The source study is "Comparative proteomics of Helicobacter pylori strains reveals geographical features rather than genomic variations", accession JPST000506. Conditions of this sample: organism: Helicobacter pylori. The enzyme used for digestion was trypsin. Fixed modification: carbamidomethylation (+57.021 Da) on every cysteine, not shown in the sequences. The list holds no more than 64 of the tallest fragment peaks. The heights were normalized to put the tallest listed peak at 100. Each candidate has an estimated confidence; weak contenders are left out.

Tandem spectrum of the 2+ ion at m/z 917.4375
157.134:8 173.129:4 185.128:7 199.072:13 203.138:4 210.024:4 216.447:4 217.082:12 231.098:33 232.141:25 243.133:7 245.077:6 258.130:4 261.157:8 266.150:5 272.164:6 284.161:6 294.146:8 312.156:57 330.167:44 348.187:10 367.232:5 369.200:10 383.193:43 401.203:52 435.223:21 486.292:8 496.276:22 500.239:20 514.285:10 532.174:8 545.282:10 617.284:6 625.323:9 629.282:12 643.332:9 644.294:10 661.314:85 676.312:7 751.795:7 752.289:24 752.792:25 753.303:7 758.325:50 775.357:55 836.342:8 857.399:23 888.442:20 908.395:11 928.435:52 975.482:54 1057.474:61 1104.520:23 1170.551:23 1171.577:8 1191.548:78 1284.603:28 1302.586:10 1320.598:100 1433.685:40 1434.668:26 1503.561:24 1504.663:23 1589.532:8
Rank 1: ESIAIESESINPESSNK (99%)
Formula: C75H124N20O33 | Error: -1.9 ppm | Intensity explained: 65% | Bond coverage: 13 of 16 | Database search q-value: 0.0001 | Protein match: Transcriptional regulatory protein ArsR (arsR, O24973) | Residues: 174-190 | Observed mass: 1832.860 Da
Assignments: IA-28 internal at 157.134, IA internal at 185.128, b2-18 at 199.072, b2 at 217.082, IE internal at 243.133, y2 at 261.157, b3-18 at 312.156, b3 at 330.167, y3 at 348.187, b4-18 at 383.193, b4 at 401.203, y4 at 435.223, a5 at 486.292, b5-18 at 496.276, b5 at 514.285, b6-18 at 625.323, b6 at 643.332, y6-17 at 644.294, y6 at 661.314, y7-17 at 758.325, y7 at 775.357, y8 at 888.442, b9-18 at 928.435, y9 at 975.482, y10 at 1104.520, y11 at 1191.548, y12-18 at 1302.586, y12 at 1320.598, y13 at 1433.685
Probable second peptide in the scan: EDASM[Oxidation]NLEAVEEMHGR, charge 2, m/z 917.39; its peaks: y2 at 232.141, b2 at 245.077, y3 at 369.200, y4 at 500.239, y5 at 629.282, y7 at 857.399, y9 at 1057.474, y11 at 1284.603